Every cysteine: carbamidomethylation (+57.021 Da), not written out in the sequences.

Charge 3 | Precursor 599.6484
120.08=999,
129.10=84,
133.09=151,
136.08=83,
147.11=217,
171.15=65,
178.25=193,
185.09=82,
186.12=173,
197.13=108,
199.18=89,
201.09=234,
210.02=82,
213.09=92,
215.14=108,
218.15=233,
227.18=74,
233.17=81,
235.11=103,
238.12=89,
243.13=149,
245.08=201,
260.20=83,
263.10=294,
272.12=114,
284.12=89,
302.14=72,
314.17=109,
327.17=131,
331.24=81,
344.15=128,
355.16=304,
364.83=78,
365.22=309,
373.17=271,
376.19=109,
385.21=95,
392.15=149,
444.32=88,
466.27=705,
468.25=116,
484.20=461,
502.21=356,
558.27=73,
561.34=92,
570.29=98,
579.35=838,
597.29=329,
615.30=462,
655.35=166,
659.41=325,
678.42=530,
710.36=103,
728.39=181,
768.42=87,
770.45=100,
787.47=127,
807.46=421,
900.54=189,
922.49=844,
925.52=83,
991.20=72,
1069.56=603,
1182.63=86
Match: ETAAEILFDEVLTFAK, 99%
Monoisotopic mass: 1795.9244 Da | Bonds covered: 13 of 15 | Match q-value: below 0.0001 | Species: Homo sapiens | Observed mass: 1795.923 Da | Order not fixed by the main ion series: E1-A3
Fragment matches:
immonium F	120.08
y8	922.49
y5	579.35
y4	466.27
y9	1069.56
y6	678.42
b6	615.30
b5-H2O	484.20
y7	807.46
b5	502.21
b6-H2O	597.29
y3	365.22
b4-H2O	355.16
internal-FD	263.10
b4	373.17
internal-AE	201.09
y2	218.15
y1	147.11
internal-DE	245.08
b7	728.39
internal-FDE	392.15
internal-EI	243.13
internal-DEV	344.15
internal-AAE	272.12
internal-AEI	314.17
internal-LFD	376.19
internal-LT-H2O	197.13
internal-LT	215.14
b7-H2O	710.36
internal-FD-CO	235.11
internal-AAEI	385.21
b2-H2O	213.09
y5-H2O	561.34
internal-IL-CO	199.18
b3-H2O	284.12
y10	1182.63
y1-H2O	129.10
internal-IL	227.18
b3	302.14

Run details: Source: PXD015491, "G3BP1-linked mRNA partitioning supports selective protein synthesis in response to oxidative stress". The sample material stems from Homo sapiens. Recorded for this sample: strain: PC-3; material: cells; extract: streptavidin pull-down of APEX-biotinylated proteins; silac mix: light empty-vector APEX control and heavy APEX-G3BP1. Proteins were subjected to digestion with trypsin. Fragment spectra were generated by HCD and measured on Orbitrap Fusion Lumos.